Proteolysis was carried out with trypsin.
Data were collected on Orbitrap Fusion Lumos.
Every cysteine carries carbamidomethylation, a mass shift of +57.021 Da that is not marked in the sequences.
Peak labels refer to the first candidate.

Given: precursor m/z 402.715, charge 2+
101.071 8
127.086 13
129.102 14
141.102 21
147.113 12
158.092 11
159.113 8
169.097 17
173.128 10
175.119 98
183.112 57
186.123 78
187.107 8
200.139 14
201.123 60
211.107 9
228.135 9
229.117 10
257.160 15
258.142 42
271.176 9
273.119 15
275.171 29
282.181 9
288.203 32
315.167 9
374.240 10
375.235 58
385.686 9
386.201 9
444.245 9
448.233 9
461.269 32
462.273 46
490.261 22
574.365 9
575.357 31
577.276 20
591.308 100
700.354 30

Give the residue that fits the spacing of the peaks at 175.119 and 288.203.
They sit 113.084 apart, and that matches leucine or isoleucine (L/I) (residue mass 113.084).

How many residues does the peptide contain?
7 amino acid residues.

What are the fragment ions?
158.092: y1-NH3
173.128: internal-VT-CO
175.119: y1
183.112: internal-VT-H2O
186.123: a2
201.123: internal-VT
271.176: y2-NH3
288.203: y2
315.167: b3
375.235: y3
490.261: y4
591.308: y5

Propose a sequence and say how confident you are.
* NVTDSLR: 0.99

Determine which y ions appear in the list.
y1, y2, y3, y4 and y5.

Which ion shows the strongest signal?
The peak at m/z 591.308 is assigned to y5, which represents the last 5 residues (TDSLR), charge 1+.